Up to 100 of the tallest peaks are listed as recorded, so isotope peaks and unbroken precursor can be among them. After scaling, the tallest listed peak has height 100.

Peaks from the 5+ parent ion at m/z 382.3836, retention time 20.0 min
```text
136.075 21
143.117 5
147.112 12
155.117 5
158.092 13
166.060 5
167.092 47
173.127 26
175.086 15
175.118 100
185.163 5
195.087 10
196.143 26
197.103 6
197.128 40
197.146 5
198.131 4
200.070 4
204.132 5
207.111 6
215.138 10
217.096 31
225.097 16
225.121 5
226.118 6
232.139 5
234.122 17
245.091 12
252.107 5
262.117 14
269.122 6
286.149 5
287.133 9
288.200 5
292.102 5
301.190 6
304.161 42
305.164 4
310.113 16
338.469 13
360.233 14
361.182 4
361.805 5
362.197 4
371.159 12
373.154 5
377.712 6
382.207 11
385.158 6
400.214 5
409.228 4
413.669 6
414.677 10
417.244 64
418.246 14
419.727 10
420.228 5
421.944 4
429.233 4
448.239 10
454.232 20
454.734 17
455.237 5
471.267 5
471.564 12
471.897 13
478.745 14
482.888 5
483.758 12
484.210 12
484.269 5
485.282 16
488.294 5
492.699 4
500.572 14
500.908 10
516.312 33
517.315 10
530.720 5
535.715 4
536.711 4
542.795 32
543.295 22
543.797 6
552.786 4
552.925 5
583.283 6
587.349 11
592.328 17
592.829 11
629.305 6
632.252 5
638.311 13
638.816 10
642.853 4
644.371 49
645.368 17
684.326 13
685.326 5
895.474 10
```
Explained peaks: 175.118: y1 +R | 304.161: y2 +E | 417.244: y3 +L | 516.312: y4 +V | 587.349: y5 +A | 644.371: y6 +G | 419.727: y7^2 +H[+57.0215] | 895.474: y8 +G | 448.239: y8^2 | 483.758: y9^2 +A | 638.311: y12^2 +GDH | 471.564: y13^3 +H | 500.572: y14^3 +S | 262.117: b2 +FN | 158.092: y1-NH3 | 286.149: y2-H2O | 287.133: y2-NH3 | 400.214: y3-NH3 | 629.305: y12-H2O^2 | 245.091: b2-NH3 | 234.122: a2 | 167.092: internal HG-CO | 195.087: internal HG | 197.103: internal SH-CO | 225.097: internal SH | 252.107: internal GH[+57.0215] | 310.113: internal HGD | 305.164: y2 isotope | 418.246: y3 isotope | 420.228: y7^2 isotope | 471.897: y13^3 isotope | 500.908: y14^3 isotope | 517.315: y4 isotope | 638.816: y12^2 isotope | 645.368: y6 isotope
Top candidate: FNFSHGDHAGH[+57.0215]GAVLER
ID confidence: 90%
Alternatives: none
Mods: carbamidomethylation on H11
Elemental formula: C83H118N28O25
Calculated mass: 1906.8823 Da
Order not fixed by the main ion series: F1-N2, G6-H8

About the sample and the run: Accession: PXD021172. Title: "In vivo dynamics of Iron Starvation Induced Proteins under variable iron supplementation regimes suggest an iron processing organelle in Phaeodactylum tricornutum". Sampled organism(s): Phaeodactylum tricornutum. Recorded for this sample: material: cells. Peptides were generated by digestion with trypsin. Mass spectrometer used: Q Exactive Plus.